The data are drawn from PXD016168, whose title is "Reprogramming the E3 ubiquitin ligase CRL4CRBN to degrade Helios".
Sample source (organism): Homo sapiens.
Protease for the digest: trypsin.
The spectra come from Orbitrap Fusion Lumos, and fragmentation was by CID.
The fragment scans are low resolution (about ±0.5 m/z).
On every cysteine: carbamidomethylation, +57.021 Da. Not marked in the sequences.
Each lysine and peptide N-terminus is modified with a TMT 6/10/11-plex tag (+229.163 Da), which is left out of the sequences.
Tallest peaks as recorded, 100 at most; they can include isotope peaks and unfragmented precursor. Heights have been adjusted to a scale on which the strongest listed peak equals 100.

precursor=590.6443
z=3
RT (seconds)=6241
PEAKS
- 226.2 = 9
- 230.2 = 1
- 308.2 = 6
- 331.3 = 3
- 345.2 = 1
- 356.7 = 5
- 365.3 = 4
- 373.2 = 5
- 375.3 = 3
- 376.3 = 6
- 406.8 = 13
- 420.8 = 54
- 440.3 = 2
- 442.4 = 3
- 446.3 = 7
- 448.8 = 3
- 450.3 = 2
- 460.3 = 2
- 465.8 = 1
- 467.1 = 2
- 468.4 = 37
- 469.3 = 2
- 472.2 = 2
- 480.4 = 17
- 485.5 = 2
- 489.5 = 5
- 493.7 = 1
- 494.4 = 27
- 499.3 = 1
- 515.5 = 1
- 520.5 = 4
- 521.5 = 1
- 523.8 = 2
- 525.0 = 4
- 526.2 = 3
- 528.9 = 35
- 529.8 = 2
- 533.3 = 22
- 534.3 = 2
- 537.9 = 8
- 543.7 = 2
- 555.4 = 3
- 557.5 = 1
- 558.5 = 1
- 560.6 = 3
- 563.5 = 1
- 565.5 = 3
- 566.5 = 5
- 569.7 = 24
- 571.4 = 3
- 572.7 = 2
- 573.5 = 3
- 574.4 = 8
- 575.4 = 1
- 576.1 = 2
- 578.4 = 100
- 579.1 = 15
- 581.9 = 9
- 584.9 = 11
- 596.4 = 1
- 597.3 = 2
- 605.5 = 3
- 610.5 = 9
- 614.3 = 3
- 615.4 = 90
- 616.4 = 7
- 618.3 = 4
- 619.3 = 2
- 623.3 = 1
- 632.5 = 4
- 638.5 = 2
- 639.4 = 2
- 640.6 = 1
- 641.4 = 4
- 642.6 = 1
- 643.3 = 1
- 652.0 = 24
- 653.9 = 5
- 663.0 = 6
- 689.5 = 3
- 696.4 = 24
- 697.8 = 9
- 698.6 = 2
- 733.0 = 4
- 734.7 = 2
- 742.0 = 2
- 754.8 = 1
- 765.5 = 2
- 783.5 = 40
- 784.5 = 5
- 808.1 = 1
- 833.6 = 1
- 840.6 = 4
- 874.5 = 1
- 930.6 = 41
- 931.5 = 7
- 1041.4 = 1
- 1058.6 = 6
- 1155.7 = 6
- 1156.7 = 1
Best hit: THFPQFSYSASIR
Match confidence: 99%
PTMs: only the fixed ones
Calculated monoisotopic mass: 1768.9100 Da
Precursor mass error: +0.6 ppm
Precursor neutral mass: 1768.911 Da
Order not shown by the fragments: S11-R13
Assignments:
* 331.3 = b1
* 356.7 = b4++
* 375.3 = y3
* 420.8 = b5++
* 440.3 = a2
* 446.3 = y4
* 450.3 = b2-H2O
* 468.4 = b2
* 469.3 = b2 isotope
* 494.4 = b6++
* 528.9 = b7-H2O++
* 533.3 = y5
* 534.3 = y5 isotope
* 537.9 = b7++
* 578.4 = y10++
* 584.9 = p-H2O+++
* 610.5 = b8-H2O++
* 615.4 = b3
* 616.4 = b3 isotope
* 652.0 = y11++
* 663.0 = b9++
* 696.4 = y6
* 783.5 = y7
* 784.5 = y7 isotope
* 840.6 = b5
* 930.6 = y8
* 931.5 = y8 isotope
* 1058.6 = y9
* 1155.7 = y10
* 1156.7 = y10 isotope